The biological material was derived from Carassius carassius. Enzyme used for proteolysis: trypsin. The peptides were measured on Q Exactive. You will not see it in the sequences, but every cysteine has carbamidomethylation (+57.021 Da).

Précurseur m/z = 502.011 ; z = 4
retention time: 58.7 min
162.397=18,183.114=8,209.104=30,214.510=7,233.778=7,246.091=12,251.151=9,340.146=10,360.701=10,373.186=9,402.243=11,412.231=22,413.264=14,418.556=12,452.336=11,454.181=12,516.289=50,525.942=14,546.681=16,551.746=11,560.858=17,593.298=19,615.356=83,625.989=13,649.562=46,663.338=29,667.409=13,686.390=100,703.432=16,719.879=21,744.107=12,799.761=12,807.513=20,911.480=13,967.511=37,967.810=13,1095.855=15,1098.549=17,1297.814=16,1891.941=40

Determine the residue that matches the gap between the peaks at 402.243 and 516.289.
A gap of 114.046 fits asparagine (N), residue mass 114.043.

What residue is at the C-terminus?
Residue: arginine (R).

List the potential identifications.
1. INMAHLCVVGSHAVNGVAR, almost certain

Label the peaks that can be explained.
y4 402.243, y5 516.289, y6 615.356, y7 686.390, y8++ 412.231, y10 967.511, y13++ 663.338, y14++ 719.879, y15+++ 525.942, y17+++ 593.298, y18 1891.941, int. AH 209.104, int. NM 246.091, int. HL 251.151, int. LCV 373.186, int. NMAH 454.181